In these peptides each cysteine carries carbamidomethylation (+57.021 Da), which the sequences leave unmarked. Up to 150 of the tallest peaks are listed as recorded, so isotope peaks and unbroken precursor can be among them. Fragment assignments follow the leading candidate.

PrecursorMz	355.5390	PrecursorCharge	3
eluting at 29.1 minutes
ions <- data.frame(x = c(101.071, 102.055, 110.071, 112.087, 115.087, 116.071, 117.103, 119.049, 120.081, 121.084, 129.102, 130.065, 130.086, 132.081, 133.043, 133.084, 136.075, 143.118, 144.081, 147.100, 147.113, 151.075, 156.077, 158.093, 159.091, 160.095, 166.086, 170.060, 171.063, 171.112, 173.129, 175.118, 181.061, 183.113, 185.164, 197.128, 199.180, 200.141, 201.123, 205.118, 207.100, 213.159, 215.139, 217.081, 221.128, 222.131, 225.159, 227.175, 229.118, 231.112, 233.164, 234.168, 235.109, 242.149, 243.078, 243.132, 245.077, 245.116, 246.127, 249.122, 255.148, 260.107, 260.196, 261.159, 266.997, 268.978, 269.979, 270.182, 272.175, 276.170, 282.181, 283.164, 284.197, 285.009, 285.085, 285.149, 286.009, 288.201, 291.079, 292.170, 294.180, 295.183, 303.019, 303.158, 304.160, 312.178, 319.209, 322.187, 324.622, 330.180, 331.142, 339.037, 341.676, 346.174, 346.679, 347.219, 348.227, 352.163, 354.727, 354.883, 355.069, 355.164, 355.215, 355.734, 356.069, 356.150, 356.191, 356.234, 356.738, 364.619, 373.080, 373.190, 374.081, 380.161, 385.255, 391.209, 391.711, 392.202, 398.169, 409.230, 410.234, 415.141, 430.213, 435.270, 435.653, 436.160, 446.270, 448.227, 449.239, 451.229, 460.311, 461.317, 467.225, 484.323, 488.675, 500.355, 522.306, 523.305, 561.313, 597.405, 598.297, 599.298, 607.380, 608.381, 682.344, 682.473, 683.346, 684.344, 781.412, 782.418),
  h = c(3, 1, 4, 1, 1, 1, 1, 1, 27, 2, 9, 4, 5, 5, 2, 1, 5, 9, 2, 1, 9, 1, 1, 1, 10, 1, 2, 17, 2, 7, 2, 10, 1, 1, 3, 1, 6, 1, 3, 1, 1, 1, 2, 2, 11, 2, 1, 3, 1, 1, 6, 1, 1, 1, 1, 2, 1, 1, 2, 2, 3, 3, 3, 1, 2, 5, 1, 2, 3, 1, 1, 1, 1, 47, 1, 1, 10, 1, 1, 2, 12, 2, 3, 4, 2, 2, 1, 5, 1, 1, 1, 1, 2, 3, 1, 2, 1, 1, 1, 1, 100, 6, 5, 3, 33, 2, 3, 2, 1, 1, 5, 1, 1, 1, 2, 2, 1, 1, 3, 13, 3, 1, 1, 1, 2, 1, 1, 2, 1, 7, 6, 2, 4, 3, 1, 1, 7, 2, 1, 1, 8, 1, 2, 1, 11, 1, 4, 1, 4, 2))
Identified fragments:
175.118,y1 +R
312.178,y2 +H
409.230,y3 +P
205.118,y3++
682.344,y5 +CL
341.676,y5++
781.412,y6 +V
391.209,y6++
171.112,b2 +IG
284.197,b3 +L
158.093,y1-NH3
392.202,y3-NH3
143.118,a2
110.071,imm H
112.087,imm R-NH3
133.043,imm C(cam)
391.711,y6++ isotope
410.234,y3 isotope
683.346,y5 isotope
684.344,y5 2nd isotope
782.418,y6 isotope
Assignment: IGLVCLPHR
Confidence in the match: very strong, 99%
Calculated mass: 1063.5961 Da
Precursor mass error: -0.8 ppm
Intensity explained: 14%
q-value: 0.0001
Neutral mass: 1063.595 Da
Order taken from the database: I1-G2, C5-L6

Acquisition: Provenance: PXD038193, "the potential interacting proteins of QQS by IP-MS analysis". Sample from Arabidopsis thaliana. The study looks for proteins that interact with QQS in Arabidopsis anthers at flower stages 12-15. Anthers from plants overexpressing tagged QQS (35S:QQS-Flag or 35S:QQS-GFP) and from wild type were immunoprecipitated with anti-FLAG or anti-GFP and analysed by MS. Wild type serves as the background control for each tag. Conditions of this sample: material: anthers; time: flower stage 12-15; genotype: wild type; extract: anti-FLAG immunoprecipitation. The sample was digested using trypsin. Spectra were acquired by HCD fragmentation; the instrument was LTQ.